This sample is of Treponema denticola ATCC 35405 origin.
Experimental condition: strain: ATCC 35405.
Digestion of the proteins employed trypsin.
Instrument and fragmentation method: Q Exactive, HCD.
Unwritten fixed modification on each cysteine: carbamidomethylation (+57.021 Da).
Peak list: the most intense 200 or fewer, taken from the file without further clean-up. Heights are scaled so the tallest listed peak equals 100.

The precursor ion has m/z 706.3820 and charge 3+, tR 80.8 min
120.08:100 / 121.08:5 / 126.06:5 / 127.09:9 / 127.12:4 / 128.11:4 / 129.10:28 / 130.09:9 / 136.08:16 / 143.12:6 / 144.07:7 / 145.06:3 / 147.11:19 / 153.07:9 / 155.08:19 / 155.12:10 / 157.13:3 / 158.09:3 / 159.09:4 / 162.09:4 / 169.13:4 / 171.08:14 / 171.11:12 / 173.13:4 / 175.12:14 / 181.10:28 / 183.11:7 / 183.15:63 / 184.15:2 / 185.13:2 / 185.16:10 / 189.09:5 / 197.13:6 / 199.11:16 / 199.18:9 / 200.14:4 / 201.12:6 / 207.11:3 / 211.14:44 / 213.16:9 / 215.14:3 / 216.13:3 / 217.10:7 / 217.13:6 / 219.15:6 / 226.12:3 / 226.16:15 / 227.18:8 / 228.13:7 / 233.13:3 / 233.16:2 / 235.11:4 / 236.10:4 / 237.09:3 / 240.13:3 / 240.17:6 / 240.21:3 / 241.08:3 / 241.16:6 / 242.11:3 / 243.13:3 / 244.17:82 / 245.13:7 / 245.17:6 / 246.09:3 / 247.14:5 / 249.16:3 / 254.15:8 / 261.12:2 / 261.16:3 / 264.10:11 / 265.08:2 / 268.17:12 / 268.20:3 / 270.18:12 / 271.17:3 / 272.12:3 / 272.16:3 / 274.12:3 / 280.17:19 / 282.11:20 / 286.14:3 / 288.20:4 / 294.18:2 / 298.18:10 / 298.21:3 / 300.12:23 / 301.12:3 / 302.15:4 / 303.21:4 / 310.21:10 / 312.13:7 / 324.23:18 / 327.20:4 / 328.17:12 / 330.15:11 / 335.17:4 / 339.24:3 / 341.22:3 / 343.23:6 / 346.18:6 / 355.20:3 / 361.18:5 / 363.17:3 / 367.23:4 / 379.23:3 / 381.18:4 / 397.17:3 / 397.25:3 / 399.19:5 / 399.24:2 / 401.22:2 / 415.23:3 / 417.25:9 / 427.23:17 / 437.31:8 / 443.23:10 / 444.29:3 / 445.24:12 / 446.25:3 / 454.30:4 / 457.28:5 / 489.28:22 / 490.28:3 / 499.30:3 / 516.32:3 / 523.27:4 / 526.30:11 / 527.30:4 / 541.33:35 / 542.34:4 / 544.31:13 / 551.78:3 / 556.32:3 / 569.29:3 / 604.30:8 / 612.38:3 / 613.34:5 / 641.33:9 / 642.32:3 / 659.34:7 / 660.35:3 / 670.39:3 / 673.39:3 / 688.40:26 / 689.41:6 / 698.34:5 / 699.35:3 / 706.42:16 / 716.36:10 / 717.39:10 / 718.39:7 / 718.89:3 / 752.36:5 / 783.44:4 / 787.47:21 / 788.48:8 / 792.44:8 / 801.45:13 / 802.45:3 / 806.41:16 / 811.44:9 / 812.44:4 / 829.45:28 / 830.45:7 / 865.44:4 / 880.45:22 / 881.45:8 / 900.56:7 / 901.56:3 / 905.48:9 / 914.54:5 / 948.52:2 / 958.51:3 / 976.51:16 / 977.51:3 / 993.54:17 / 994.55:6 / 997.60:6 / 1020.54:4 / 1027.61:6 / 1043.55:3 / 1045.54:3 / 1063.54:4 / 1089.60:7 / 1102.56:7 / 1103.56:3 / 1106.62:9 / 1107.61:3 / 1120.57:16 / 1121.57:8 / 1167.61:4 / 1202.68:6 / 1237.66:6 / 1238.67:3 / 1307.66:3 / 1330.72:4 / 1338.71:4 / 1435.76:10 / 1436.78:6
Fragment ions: 147.11 -> y_1 +K, 303.21 -> y_2 +R, 489.28 -> y_4 +GE, 604.30 -> y_5 +D, 717.39 -> y_6 +I, 880.45 -> y_7 +Y, 993.54 -> y_8 +I, 1106.62 -> y_9 +L, 1237.66 -> y_10 +M, 1338.71 -> y_11 +T, 1435.76 -> y_12 +P, 300.12 -> b_2 +(ac)-EQ, 399.19 -> b_3 +V, 569.29 -> b_5 +LG, 129.10 -> y_1-H2O, 130.09 -> y_1-NH3, 415.23 -> y_3-NH3, 976.51 -> y_8-NH3, 1089.60 -> y_9-NH3, 282.11 -> b_2-H2O, 381.18 -> b_3-H2O, 144.07 -> a_1, 272.12 -> a_2, 136.08 -> Y immonium, 301.12 -> b_2 M+1, 490.28 -> y_4 M+1, 718.39 -> y_6 M+1, 881.45 -> y_7 M+1, 977.51 -> y_8-NH3 M+1, 1238.67 -> y_10 M+1, 1436.78 -> y_12 M+1
Candidate peptides:
- (ac)-EQVLGLPTMLIYIDGERK (prob. 0.90)
Formula: C95H157N23O29S
Theoretical neutral mass: 2116.1238 Da
Matched intensity: 18%
Order not shown by the fragments: E1-Q2, L4-G5, G15-E16